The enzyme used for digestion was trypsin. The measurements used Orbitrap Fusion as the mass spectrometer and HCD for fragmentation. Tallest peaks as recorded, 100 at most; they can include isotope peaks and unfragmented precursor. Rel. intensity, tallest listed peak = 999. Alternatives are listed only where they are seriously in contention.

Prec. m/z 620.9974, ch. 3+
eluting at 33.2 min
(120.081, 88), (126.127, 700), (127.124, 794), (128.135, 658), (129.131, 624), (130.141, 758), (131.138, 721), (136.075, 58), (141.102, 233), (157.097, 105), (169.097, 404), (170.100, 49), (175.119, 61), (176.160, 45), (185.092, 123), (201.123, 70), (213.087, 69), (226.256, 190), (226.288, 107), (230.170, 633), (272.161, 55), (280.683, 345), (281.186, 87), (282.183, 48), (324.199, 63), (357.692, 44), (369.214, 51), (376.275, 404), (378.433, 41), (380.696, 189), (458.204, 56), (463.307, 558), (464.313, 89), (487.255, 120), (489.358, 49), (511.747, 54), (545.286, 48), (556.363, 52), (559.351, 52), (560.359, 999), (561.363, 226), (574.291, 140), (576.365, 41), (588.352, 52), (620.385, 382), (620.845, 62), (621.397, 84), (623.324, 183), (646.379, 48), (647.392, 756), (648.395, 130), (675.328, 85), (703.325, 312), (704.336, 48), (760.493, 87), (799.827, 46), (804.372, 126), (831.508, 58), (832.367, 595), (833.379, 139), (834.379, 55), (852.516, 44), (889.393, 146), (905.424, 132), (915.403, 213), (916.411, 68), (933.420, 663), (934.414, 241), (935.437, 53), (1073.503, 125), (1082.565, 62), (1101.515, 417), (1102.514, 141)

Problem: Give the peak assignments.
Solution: reporter ion 126.127 | reporter ion 127.124 | reporter ion 128.135 | reporter ion 129.131 | reporter ion 130.141 | reporter ion 131.138 | internal PA-CO 141.102 | internal SP-CO 157.097 | internal PA 169.097 | internal PA 13C 170.100 | internal SP 185.092 | internal IS 201.123 | tag ion 230.170 | internal AIS 272.161 | y3++ 280.683 | y3++ 13C 281.186 | internal PAI 282.183 | y4++ 324.199 | internal PAIS 369.214 | y1+ 376.275 | y2+ 463.307 | y2+ 13C 464.313 | b2+ 487.255 | y3+ 560.359 | y3+ 13C 561.363 | b3+ 574.291 | y4+ 647.392 | y4+ 13C 648.395 | a4+ 675.328 | b4+ 703.325 | a5+ 804.372 | y6+ 831.508 | b5+ 832.367 | a6+ 905.424 | b6-H2O+ 915.403 | b6-H2O+ 13C 916.411 | b6+ 933.420 | b8+ 1101.515 | b8+ 13C 1102.514

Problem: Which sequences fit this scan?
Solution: [TMT6plex]-PC[Carbamidomethyl]SEETPAISPSK[TMT6plex] (firm)

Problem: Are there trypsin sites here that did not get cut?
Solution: The peptide contains none.

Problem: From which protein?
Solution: Isoform 2 of Deoxyuridine 5'-triphosphate nucleotidohydrolase, mitochondrial (DUT, P33316-2), residues 2 to 14.